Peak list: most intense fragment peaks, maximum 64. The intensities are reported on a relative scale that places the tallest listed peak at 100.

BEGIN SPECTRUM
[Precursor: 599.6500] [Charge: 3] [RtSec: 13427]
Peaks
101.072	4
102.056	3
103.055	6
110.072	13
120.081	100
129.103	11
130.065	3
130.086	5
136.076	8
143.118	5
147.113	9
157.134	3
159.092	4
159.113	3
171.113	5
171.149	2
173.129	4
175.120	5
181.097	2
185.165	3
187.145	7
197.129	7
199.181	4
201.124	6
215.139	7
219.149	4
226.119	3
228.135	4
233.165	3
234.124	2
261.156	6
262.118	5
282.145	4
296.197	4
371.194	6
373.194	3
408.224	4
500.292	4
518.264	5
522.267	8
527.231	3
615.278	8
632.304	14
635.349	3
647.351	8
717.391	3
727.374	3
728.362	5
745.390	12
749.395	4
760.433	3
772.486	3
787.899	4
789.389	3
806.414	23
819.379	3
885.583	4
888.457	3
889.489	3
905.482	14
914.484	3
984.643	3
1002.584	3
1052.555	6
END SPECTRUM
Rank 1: PTTAFNLFVGNLNFNK (99%)
Molecular formula: C84H125N21O23
Monoisotopic mass: 1795.9257 Da
Precursor mass error: +1.4 ppm
Bond coverage: 12 of 15
Protein match: Nucleolin (NCL, P19338)
Species: Homo sapiens
Precursor neutral mass: 1795.928 Da
Order taken from the database: P1-A4
Marked peaks: y1 +K at 147.11; y2 +N at 261.16; y3 +F at 408.22; y4 +N at 522.27; y5 +L at 635.35; y6 +N at 749.40; y7 +G at 806.41; y8 +V at 905.48; y9 +F at 1052.56; b4 at 371.19; b5 +F at 518.26; b6 +N at 632.30; b7 +L at 745.39; y1-18 at 129.10; y1-17 at 130.09; y7-17 at 789.39; y8-17 at 888.46; b2-18 at 181.10; b3-18 at 282.15; b6-17 at 615.28; b7-18 at 727.37; b7-17 at 728.36; a2 at 171.11; a7 at 717.39; internal-NL at 228.14; internal-FN-28 at 234.12; internal-FN at 262.12; imm(F) at 120.08

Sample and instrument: This one is from Homo sapiens. Experimental condition: material: cells; extract: HLA class I bound peptides (immunoprecipitation); fraction: SCX fraction 3. Fragmentation by HCD.